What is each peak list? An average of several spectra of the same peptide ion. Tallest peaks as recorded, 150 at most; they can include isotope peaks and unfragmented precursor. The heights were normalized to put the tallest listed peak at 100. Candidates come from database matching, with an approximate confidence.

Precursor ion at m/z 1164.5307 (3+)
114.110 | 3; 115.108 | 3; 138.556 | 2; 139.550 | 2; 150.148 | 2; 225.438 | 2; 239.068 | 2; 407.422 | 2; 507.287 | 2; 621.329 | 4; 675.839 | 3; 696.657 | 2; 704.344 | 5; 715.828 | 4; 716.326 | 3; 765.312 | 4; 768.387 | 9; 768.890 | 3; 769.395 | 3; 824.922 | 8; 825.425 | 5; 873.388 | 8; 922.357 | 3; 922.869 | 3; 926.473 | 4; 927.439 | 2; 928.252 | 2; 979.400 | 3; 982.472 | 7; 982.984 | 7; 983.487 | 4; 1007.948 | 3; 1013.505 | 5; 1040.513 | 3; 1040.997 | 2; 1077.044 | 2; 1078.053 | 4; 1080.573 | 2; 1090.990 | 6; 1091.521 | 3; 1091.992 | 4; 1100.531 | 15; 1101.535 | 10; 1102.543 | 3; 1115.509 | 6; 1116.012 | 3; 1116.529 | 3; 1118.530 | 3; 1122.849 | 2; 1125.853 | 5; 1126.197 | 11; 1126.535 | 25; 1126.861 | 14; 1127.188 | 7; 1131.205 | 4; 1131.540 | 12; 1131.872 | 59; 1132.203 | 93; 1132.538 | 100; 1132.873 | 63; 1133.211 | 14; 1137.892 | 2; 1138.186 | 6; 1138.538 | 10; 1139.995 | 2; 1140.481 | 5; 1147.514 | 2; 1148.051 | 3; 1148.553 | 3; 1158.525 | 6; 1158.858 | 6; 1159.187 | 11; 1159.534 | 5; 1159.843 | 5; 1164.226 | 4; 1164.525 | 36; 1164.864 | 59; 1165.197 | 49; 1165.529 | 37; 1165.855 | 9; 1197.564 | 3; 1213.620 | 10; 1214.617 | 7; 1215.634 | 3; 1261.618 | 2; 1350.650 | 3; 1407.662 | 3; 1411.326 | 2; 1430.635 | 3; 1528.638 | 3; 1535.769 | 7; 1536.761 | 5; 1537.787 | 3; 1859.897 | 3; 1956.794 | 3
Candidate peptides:
1. [iTRAQ4plex]-RLS[Phospho]ENNC[Carbamidomethyl]SLDDWEIGAGHLSSSAFNSEK[iTRAQ4plex] (50%)
2. [iTRAQ4plex]-RLSENNC[Carbamidomethyl]S[Phospho]LDDWEIGAGHLSSSAFNSEK[iTRAQ4plex] (40%)
Protein match: LIM domain and actin-binding protein 1 (Lima1, Q9ERG0); Position in protein: 223-250
Fragment annotation, taking the likeliest candidate: 114.110 is reporter; 115.108 is reporter; 507.287 is y3; 621.329 is y4; 675.839 is y11++; 704.344 is y12++; 715.828 is b11-H3PO4++; 716.326 is b11-H3PO4++ isotope; 768.387 is y5; 769.395 is y5 isotope; 824.922 is y15++; 825.425 is y15++ isotope; 873.388 is b13-H3PO4++; 922.357 is b13++; 922.869 is b13++ isotope; 926.473 is y7; 982.472 is y17++; 982.984 is y17++ isotope; 983.487 is y17++ 2nd isotope; 1013.505 is y8; 1090.990 is b18-H3PO4++; 1100.531 is y9; 1101.535 is y9 isotope; 1102.543 is y9 2nd isotope; 1131.872 is prec-H3PO4+++; 1132.203 is prec-H3PO4+++ isotope; 1132.538 is prec-H3PO4+++ 2nd isotope; 1132.873 is prec-H3PO4+++ 3rd isotope; 1139.995 is b18++; 1140.481 is b18++ isotope; 1147.514 is b19-H3PO4++; 1158.525 is prec-H2O+++; 1158.858 is prec-H2O+++ isotope; 1159.187 is prec-H2O+++ 2nd isotope; 1159.534 is prec-H2O+++ 3rd isotope; 1164.525 is prec+++; 1164.864 is prec+++ isotope; 1165.197 is prec+++ 2nd isotope; 1165.529 is prec+++ 3rd isotope; 1197.564 is y21++; 1213.620 is y10; 1214.617 is y10 isotope; 1215.634 is y10 2nd isotope; 1350.650 is y11; 1407.662 is y12; 1430.635 is b11-H3PO4; 1528.638 is b11; 1535.769 is y14; 1536.761 is y14 isotope; 1537.787 is y14 2nd isotope; 1956.794 is b14

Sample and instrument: Sample species: Mus musculus. Fragmentation was carried out by HCD.